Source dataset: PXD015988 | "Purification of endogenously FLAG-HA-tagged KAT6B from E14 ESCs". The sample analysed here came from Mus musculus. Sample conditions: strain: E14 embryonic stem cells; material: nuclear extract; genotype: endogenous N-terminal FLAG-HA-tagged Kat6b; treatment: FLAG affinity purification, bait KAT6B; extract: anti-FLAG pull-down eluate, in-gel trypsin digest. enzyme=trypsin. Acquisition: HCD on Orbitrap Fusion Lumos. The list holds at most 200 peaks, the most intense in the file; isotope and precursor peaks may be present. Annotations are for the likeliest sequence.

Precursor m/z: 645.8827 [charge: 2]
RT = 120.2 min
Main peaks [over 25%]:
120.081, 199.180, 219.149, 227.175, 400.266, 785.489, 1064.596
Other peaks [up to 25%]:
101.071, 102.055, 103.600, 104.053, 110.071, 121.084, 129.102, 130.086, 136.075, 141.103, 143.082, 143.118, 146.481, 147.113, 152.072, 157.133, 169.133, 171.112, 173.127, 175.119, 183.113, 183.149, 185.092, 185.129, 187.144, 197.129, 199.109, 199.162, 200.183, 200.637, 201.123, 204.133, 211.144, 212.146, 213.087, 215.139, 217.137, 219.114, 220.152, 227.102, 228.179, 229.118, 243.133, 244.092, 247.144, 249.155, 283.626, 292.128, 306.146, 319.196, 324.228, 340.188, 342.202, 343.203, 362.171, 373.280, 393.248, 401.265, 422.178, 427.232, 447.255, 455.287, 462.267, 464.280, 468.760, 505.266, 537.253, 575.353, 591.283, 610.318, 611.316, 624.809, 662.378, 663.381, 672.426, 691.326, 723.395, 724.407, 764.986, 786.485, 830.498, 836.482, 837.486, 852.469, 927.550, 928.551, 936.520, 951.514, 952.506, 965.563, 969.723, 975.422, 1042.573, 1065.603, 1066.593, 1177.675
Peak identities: 147.113 = y1, 319.196 = y3, 447.255 = y4, 610.318 = y5, 723.395 = y6, 836.482 = y7, 951.514 = y8, 1064.596 = y9, 1177.675 = y10, 227.175 = b2, 455.287 = b4, 129.102 = y1-H2O, 130.086 = y1-NH3, 201.123 = y2-NH3, 199.180 = a2, 342.202 = LLD internal, 505.266 = DLLY internal, 101.071 = Imm-Q, 136.075 = Imm-Y, 200.183 = a2 13C, 228.179 = b2 13C, 343.203 = LLD internal 13C, 837.486 = y7 13C, 1065.603 = y9 13C
Putative peptide: LLLDLLYQTAK - 0.90
Molecular formula: C61H103N13O17
Calculated mass: 1289.7595 Da
Mass error: -6.7 ppm
Explained intensity: 43%
Bonds covered: 9 of 10
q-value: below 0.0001
Taxon: Mus musculus
Precursor neutral mass: 1289.751 Da
Residues whose order the peaks leave open: T9-A10